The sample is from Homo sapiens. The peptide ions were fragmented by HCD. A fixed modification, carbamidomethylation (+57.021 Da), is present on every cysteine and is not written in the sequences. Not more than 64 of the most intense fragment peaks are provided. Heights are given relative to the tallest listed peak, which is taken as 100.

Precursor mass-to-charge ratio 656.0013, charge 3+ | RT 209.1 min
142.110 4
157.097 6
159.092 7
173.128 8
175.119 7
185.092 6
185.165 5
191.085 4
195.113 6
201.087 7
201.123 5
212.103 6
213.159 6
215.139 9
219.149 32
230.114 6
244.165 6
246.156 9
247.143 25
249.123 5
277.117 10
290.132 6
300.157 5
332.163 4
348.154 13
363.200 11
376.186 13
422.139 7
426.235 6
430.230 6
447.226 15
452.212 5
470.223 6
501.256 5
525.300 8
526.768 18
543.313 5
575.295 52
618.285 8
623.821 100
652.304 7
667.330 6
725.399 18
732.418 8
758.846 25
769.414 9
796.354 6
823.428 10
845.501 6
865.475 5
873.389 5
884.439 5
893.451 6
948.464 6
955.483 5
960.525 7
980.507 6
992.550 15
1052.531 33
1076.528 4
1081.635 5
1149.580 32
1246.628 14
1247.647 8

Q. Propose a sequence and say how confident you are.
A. VFEAVSSPPPADLCHALR
Probability correct: 0.99

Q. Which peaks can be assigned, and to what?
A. 157.10 SP-28 internal, 175.12 y1, 185.09 SP internal, 195.11 PP internal, 201.09 EA internal, 219.15 a2, 247.14 b2, 249.12 FE-28 internal, 277.12 FE internal, 300.16 EAV internal, 348.15 FEA internal, 363.20 PPPA internal, 376.19 b3, 447.23 b4, 526.77 y9^2, 575.30 y10^2, 623.82 y11^2, 769.41 y6, 884.44 y7, 955.48 y8, 1052.53 y9, 1149.58 y10, 1246.63 y11

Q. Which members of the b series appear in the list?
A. b2, b3 and b4.

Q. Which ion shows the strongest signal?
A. The signal at m/z 623.821 corresponds to y11^2, namely the last 11 residues (PPPADLCHALR), charge 2+.

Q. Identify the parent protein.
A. Elongation factor 1-beta (EEF1B2, P24534), residues 37 to 54.